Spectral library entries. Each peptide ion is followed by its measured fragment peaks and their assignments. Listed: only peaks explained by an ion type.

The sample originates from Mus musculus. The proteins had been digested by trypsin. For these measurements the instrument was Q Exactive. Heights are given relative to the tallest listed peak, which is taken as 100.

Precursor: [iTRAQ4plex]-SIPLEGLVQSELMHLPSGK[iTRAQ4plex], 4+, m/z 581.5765
- 101.071   4 = Q immonium
- 102.055   8 = E immonium
- 110.071   21 = H immonium
- 145.108   13 = cleaved tag
- 183.149   10 = internal-IP-28
- 211.144   7 = internal-IP
- 223.155   6 = internal-HL-28
- 228.134   6 = internal-VQ
- 232.140   6 = b1
- 251.150   7 = internal-HL
- 269.107   5 = internal-MH
- 291.215   27 = y1
- 345.225   29 = b2
- 348.237   10 = y2
- 382.191   7 = internal-LMH
- 397.208   12 = internal-PLEG
- 435.269   12 = y3
- 442.278   7 = b3
- 532.321   100 = y4
- 555.362   18 = b4
- 621.835   8 = y10^2
- 645.406   23 = y5
- 676.860   8 = y11-18^2
- 677.352   10 = y11-17^2
- 684.407   7 = b5
- 735.401   5 = y12^2
- 741.428   46 = b6
- 782.466   10 = y6
- 826.517   5 = a7
- 854.513   18 = b7
- 913.502   4 = y7
Confidence in the match: 0.99